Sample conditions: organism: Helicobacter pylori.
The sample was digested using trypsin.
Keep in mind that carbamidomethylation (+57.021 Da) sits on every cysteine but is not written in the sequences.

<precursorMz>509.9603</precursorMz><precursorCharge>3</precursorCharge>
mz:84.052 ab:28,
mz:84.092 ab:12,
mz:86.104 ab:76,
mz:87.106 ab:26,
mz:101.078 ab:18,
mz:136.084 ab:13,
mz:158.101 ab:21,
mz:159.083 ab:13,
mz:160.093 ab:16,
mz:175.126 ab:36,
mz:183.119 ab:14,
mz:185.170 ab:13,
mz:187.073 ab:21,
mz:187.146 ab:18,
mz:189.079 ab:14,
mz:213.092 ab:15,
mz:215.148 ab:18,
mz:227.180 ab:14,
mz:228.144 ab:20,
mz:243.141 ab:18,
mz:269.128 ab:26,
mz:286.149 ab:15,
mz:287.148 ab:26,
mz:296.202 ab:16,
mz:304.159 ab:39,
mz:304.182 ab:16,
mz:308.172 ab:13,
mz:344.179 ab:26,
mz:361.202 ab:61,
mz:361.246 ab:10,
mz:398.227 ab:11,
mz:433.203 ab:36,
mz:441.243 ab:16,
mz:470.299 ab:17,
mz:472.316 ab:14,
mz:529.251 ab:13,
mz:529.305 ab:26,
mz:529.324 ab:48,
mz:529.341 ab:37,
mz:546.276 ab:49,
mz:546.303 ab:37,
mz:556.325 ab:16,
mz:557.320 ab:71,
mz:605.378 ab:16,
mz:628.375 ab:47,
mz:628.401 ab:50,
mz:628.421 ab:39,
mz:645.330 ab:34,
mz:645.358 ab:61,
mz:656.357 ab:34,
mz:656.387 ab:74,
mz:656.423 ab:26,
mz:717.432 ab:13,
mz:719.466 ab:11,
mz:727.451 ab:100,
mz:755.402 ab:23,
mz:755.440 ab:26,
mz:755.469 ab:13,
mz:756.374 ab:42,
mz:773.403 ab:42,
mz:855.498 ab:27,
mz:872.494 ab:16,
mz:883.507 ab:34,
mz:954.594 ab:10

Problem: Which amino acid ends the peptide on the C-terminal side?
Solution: Arginine, R.

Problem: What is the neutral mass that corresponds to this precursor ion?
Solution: 1526.859 Da. Working: subtract the proton mass 1.00728 from the m/z, then multiply by 3.

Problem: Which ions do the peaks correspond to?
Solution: 304.159 y2 | 433.203 y3 | 546.276 y4 | 645.358 y5 | 773.403 y6 | 872.494 y7 | 361.202 b3 | 557.320 b5 | 656.387 b6 | 755.469 b7 | 883.507 b8 | 286.149 y2-H2O | 529.251 y4-NH3 | 755.402 y6-H2O | 756.374 y6-NH3 | 344.179 b3-NH3 | 529.324 a5 | 628.401 a6 | 727.451 a7 | 296.202 internal PVV

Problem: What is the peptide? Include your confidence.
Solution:
* GFRPVVVQVLEER: secure

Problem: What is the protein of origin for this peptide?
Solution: Sodium:proton antiporter (C2842_04980, A0AAC8SB45, Helicobacter pylori), residues 312 to 324 (shared; other genes: 21).

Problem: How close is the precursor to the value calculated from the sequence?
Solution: The theoretical m/z is 509.9596, which gives an error of +1.4 ppm.